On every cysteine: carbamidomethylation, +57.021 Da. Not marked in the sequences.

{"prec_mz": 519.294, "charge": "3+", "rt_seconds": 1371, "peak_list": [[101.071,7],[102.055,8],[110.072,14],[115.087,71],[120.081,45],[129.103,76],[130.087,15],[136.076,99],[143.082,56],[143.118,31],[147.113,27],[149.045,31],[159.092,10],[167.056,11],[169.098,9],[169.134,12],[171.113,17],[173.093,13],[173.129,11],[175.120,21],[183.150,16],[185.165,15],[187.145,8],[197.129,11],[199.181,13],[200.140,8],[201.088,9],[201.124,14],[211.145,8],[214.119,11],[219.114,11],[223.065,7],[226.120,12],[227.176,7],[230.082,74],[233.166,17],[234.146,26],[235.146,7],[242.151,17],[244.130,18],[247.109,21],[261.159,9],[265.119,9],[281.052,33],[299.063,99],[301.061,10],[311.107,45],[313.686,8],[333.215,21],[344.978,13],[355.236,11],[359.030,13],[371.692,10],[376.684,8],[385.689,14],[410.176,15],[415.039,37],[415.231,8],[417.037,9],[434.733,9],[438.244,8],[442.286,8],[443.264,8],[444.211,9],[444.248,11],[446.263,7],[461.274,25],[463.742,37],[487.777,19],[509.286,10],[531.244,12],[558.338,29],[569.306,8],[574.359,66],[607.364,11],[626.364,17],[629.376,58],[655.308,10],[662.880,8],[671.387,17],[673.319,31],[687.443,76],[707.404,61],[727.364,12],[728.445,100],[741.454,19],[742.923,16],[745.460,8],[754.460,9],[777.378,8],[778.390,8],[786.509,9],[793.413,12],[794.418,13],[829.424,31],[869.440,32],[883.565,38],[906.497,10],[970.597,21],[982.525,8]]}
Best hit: AAAEDKSPVILQVSK
Conf.: 99%
Elemental formula: C68H118N18O23 | Calculated mass: 1554.8617 Da | Share of listed intensity explained: 36% | Bonds covered: 13 of 14
Explained peaks:
101.071 imm Q
102.055 imm E
115.087 a2
129.103 y1-18
130.087 y1-17
143.082 b2
147.113 y1
214.119 b3
234.146 y2
333.215 y3
355.236 internal-ILQ
376.684 b8-18^2
385.689 b8^2
442.286 y8^2
443.264 y4-18
444.211 internal-AEDK
444.248 y4-17
461.274 y4
574.359 y5
607.364 y11^2
655.308 b7-18
662.880 y12-18^2
673.319 b7
687.443 y6
707.404 y13^2
742.923 y14^2
786.509 y7
869.440 b9
883.565 y8
970.597 y9
982.525 b10

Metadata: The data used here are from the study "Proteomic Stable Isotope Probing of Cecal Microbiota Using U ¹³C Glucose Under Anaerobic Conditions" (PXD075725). Experimental condition: organism: mouse cecal microbiota; treatment: 100% U-13C glucose labelling; medium: deoxygenated M9 medium with 0.3 g/L sodium thioglycolate; setting: anaerobic incubation. Protease used: trypsin. Spectra were recorded on Orbitrap Fusion Lumos using HCD fragmentation.